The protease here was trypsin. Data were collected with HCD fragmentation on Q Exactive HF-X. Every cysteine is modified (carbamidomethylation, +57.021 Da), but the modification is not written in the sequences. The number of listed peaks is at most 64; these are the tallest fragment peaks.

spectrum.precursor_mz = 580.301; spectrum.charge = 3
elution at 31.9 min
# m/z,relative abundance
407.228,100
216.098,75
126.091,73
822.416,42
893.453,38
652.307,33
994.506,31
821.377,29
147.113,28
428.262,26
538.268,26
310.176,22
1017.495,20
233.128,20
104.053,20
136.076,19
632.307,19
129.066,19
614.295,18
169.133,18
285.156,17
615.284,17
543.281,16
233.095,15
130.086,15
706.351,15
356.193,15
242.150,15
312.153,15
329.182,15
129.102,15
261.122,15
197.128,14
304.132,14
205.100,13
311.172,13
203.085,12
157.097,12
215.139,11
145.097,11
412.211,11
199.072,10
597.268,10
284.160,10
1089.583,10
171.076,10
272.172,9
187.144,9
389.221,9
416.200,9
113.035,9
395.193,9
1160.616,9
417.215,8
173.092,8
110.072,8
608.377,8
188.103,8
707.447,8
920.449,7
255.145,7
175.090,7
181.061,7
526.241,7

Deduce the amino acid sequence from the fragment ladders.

For the precursor at m/z 580.301 in charge state 3+, the neutral mass is 1737.881 Da.

y series, C-terminal end first, starting from the mass of water plus a proton (19.018):
y1 147.113: +128.095 = K
y2 310.176: +163.063 = Y
y3 407.228: +97.052 = P
y4 538.268: +131.040 = M
y5 652.307: +114.039 = N
y(n) 822.416: +170.109 = possibly A + V, or G + L/I
y(n) 893.453: +71.037 = A
y(n) 994.506: +101.053 = T
From the final y ion to the whole peptide (MH+): 744.38 = a gap, not read here

b ladder as read from the N-terminus, with a proton (1.007) as the base:
b2 216.098: +215.091 = possibly N + T, or Q + S
b3 329.182: +113.084 = L/I
b(n) 632.307: +303.125 = possibly M(+15.99) + R

From b 632.307, y 994.506 and the neutral mass: 113.08 = L/I

Reading, N- to C-terminus: [gap 215.091]L[gap 303.125]LTA[gap 170.109]NMPYK (unresolved stretches are given as masses). L stands for leucine or isoleucine, which have the same mass.

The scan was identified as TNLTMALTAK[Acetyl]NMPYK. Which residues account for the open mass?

TN weighs 215.091, for the gap of 215.091.
TMA weighs 303.125, for the gap of 303.125.
K[Acetyl] weighs 170.106, for the gap of 170.109.
Calculated mass 1737.879 Da; observed 1737.881 Da.

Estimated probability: 0.99
Matched peaks:
Imm-M	104.053
Imm-K(ac)-17	126.091
y1-18	129.102
y1-17	130.086
Imm-Y	136.076
int(TA-28)	145.097
y1	147.113
int(TA)	173.092
int(MA-28)	175.090
int(LT-28)	187.144
a2	188.103
int(LT-18)	197.128
b2-17	199.072
int(MA)	203.085
int(TM-28)	205.100
int(LT)	215.139
b2	216.098
int(TM)	233.095
int(AK[Acetyl])	242.150
y4-17^2	261.122
int(K[Acetyl]N)	285.156
int(TMA)	304.132
y2	310.176
b3-18	311.172
b3-17	312.153
b3	329.182
int(AK[Acetyl]N)	356.193
y3-18	389.221
y3	407.228
int(LTMA)	417.215
y4	538.268
b6-18	614.295
b6-17	615.284
b6	632.307
y5	652.307
b13-18^2	706.351
y6	822.416
y7	893.453
y8	994.506
y9-18	1089.583
y10-18	1160.616